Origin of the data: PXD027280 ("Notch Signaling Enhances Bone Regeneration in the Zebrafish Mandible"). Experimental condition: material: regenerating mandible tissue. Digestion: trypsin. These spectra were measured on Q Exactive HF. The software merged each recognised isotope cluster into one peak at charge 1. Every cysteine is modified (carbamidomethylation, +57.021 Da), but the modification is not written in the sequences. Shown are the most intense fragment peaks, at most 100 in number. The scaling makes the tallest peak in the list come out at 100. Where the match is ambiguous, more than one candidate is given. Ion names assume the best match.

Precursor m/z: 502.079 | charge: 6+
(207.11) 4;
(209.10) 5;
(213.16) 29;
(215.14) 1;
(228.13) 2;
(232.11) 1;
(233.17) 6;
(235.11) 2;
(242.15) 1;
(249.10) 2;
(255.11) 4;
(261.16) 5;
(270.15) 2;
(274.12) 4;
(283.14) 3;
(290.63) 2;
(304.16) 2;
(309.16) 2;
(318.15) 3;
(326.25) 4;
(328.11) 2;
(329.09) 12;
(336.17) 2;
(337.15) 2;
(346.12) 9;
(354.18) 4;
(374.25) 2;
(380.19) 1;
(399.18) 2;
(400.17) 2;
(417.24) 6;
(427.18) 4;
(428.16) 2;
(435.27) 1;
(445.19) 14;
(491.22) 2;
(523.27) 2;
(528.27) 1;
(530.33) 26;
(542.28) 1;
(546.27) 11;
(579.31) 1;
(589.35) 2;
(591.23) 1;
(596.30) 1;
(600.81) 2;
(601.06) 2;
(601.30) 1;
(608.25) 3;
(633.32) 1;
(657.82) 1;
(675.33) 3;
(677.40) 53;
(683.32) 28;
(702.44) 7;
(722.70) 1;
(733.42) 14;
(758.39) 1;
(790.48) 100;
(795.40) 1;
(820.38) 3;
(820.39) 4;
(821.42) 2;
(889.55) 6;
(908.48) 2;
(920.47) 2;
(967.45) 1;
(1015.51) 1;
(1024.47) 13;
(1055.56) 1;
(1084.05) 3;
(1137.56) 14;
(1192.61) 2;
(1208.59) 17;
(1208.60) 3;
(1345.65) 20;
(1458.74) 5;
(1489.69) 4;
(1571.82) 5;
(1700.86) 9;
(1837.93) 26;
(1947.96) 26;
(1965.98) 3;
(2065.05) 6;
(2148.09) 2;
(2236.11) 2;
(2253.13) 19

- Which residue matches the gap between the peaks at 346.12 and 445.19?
  The residue mass of valine (V) is 99.07, which matches the gap of 99.07.

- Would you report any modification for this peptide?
  No, none.

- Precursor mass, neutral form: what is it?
  It comes to 3006.430 Da, via (m/z − 1.00728) × 6.

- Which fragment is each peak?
  546.27 (y4), 683.32 (y5 +H), 820.38 (y6 +H), 967.45 (y7 +F), 1024.47 (y8 +G), 1137.56 (y9 +L), 1208.59 (y10 +A), 1345.65 (y11 +H), 1458.74 (y12 +L), 1571.82 (y13 +L), 1700.86 (y14 +E), 1837.93 (y15 +H), 1965.98 (y16 +Q), 2065.05 (y17 +V), 722.70 (y18+++ +T), 2253.13 (y19 +S), 346.12 (b3 +QGC), 445.19 (b4 +V), 608.25 (b5 +Y), 1947.96 (y16-H2O), 2148.09 (y18-H2O), 2236.11 (y19-NH3), 328.11 (b3-H2O), 329.09 (b3-NH3), 427.18 (b4-H2O), 428.16 (b4-NH3), 207.11 (internal FS-CO), 228.13 (internal VQ), 235.11 (internal FS), 242.15 (internal ALG), 435.27 (internal LLHA)

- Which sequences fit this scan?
  * QGCVYFSTVQHELLHALGFHHEQNR (0.99)

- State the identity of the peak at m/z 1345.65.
  m/z 1345.65 is identified as y11, representing the last 11 residues (HALGFHHEQNR), charge 1+.

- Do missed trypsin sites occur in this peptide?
  Missed sites: 0.